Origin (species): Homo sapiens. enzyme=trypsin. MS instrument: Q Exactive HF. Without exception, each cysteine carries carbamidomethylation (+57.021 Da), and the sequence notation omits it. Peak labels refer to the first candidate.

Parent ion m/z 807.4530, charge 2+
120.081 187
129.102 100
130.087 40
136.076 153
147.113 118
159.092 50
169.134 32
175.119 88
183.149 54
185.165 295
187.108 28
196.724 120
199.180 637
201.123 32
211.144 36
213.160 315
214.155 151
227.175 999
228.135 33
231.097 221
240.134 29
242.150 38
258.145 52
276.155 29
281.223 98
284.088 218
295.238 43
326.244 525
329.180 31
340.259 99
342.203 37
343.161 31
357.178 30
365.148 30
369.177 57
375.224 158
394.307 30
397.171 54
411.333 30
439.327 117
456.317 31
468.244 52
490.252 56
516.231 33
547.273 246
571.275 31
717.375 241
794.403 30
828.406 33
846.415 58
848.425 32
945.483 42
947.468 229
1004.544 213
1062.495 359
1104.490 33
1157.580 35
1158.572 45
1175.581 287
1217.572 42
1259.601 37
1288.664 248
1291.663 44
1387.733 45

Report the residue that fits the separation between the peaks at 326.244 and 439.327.
A difference of 113.083 is observed; it matches leucine or isoleucine (L/I), residue mass 113.084.

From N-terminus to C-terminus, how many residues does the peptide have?
The peptide is 15 residues long.

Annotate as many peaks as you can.
| m/z | ion |
|---|---|
| 147.113 | y1 |
| 276.155 | y2 |
| 375.224 | y3 |
| 490.252 | y4 |
| 547.273 | y5 |
| 717.375 | y7 |
| 846.415 | y8 |
| 947.468 | y9 |
| 1062.495 | y10 |
| 1175.581 | y11 |
| 1288.664 | y12 |
| 1387.733 | y13 |
| 227.175 | b2 |
| 326.244 | b3 |
| 439.327 | b4 |
| 129.102 | y1-H2O |
| 130.087 | y1-NH3 |
| 258.145 | y2-H2O |
| 828.406 | y8-H2O |
| 199.180 | a2 |
| 411.333 | a4 |
| 185.165 | internal LV-CO |
| 213.160 | internal LV |
| 228.135 | internal GLG |
| 231.097 | internal TE |
| 342.203 | internal LLD |
| 343.161 | internal GLGD |
| 357.178 | internal EGLG |

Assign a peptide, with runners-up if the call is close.
1) ILVLLDTEGLGDVEK: 0.99

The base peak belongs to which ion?
That peak, m/z 227.175, is b2: the first 2 residues (IL), charge 1+.

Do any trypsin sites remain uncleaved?
No, none.

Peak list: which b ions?
b2, b3 and b4.

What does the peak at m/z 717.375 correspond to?
At m/z 717.375: y7, corresponding to the last 7 residues (GLGDVEK), charge 1+.